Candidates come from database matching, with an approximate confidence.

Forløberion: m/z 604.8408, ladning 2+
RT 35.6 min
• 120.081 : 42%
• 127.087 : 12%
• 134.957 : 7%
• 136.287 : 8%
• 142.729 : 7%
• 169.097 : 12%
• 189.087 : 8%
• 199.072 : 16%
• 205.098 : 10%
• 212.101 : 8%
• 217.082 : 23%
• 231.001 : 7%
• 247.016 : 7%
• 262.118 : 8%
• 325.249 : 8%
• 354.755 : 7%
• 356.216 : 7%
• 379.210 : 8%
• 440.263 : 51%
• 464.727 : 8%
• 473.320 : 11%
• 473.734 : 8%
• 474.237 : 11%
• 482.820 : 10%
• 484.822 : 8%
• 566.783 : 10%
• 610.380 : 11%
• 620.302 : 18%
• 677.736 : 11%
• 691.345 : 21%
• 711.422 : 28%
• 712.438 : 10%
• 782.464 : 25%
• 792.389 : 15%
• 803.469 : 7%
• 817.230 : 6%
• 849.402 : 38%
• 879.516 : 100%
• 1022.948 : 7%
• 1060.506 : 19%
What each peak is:
- int(PA), 169.097
- a(2), 189.087
- b(2)-H2O, 199.072
- b(2), 217.082
- y(6)++, 356.216
- y(8)++, 440.263
- y(4), 473.320
- y(5), 610.380
- y(6), 711.422
- y(7), 782.464
- y(8), 879.516
Best hit: ESLPATHIRGK [0.99]
Modifications: none | Chemical formula: C52H89N17O16 | Monoisotopic mass: 1207.6673 Da | Precursor error: -0.2 ppm | Intensity explained: 46% | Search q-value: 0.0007 | Measured neutral mass: 1207.667 Da | Stretches of unproven order: E1-S2, I8-K11

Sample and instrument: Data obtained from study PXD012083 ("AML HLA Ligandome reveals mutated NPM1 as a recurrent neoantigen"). Sample species: Homo sapiens. Protease treatment was omitted before the peptides were measured. Fragmentation by HCD.